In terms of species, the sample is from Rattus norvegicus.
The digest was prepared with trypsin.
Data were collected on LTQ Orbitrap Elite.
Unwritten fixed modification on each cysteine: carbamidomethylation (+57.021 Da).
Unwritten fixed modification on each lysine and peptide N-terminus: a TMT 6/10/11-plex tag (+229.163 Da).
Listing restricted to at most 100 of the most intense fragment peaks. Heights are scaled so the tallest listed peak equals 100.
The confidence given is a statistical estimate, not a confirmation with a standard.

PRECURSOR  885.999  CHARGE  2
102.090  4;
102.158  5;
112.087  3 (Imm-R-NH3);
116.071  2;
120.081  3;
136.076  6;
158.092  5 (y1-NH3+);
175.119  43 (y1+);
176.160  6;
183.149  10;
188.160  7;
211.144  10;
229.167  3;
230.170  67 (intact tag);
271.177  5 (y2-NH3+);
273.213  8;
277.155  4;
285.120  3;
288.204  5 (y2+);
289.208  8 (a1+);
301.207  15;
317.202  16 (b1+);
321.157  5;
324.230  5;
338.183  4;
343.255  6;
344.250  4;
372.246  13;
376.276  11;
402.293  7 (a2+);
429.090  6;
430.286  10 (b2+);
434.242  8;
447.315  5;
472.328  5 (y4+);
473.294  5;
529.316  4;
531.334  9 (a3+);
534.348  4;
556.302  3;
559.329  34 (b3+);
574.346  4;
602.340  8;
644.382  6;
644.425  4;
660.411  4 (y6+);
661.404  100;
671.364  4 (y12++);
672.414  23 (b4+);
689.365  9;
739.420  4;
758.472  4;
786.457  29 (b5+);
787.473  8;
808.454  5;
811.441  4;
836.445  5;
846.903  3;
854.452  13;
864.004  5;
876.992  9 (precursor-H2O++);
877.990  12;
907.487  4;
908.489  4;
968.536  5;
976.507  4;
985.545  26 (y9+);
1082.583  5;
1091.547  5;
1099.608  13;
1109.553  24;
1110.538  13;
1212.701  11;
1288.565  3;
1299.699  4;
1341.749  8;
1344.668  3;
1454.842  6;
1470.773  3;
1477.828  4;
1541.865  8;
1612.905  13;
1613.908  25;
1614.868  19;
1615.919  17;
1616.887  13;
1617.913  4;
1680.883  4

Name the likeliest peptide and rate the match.
SLELNPNNSTALLR
Match confidence: 99%
Alternative assignments: none in contention

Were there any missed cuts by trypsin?
No site was missed.

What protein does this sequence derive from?
Protein SGT1 homolog (Sugt1, B0BN85), residues 71 to 84.

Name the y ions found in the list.
y1, y2, y4, y6, y9 and y12.